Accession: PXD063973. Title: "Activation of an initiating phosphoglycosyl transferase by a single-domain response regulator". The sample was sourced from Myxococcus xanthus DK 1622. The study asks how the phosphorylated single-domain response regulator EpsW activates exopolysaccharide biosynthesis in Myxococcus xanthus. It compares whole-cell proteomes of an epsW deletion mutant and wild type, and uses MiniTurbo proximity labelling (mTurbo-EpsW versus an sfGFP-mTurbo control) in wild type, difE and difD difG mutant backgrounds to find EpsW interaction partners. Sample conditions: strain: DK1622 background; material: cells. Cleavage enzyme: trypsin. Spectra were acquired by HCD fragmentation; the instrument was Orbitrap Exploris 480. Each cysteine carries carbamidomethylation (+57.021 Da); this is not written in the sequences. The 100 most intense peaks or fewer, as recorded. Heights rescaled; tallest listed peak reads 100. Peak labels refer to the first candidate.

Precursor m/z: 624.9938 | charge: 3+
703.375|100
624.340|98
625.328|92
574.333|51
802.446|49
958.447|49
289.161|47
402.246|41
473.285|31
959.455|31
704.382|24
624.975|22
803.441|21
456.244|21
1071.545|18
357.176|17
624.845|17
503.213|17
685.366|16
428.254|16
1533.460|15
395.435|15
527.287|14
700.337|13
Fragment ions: 289.161 y3 | 402.246 y4 | 473.285 y5 | 574.333 y6 | 703.375 y7 | 802.446 y8 | 357.176 b4 | 456.244 b5 | 958.447 b10 | 1071.545 b11 | 685.366 y7-H2O | 428.254 a5 | 704.382 y7 isotope | 959.455 b10 isotope
Suggested sequence: AGIDVSTAQDLVETALGGR
Reliability: 99%
Lower-ranked matches: none found
Modifications: none
Elemental formula: C78H133N23O30
Theoretical neutral mass: 1871.9589 Da
Share of listed intensity explained: 61%
Protein match: Heavy metal efflux pump, CzcA family (MXAN_7437, Q1CVN1)
Protein's organism: Myxococcus xanthus
Precursor neutral mass: 1871.960 Da